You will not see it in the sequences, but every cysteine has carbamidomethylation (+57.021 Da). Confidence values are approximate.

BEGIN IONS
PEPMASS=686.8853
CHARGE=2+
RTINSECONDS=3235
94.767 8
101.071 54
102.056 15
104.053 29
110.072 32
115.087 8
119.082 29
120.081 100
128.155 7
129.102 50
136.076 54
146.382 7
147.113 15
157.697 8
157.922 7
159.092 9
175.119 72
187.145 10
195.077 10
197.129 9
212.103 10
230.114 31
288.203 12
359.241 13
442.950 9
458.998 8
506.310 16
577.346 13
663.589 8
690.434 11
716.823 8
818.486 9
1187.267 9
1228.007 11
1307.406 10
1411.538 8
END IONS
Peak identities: 175.12 y1 +R, 288.20 y2 +L, 359.24 y3 +A, 506.31 y4 +F, 577.35 y5 +A, 690.43 y6 +L, 818.49 y7 +Q, 195.08 b2-H2O, 101.07 imm Q, 120.08 imm F
Best hit: [-17.0265]-QTITQQLAFALR (confidence 99%)
Formula: C62H101N17O18
Calculated mass: 1371.7510 Da
Error: +3.6 ppm
From protein: 5-methyltetrahydropteroyltriglutamate--homocysteine methyltransferase (metE, A0A289GBF6)
Taxon: Vibrio anguillarum
Precursor neutral mass: 1371.756 Da
Residues whose order the peaks leave open: Q1-Q5

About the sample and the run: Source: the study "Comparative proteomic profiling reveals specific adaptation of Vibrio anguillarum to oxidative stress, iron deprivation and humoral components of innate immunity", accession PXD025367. Sample from Vibrio anguillarum. The digesting enzyme was trypsin. Spectra were acquired by HCD fragmentation; the instrument was Q Exactive.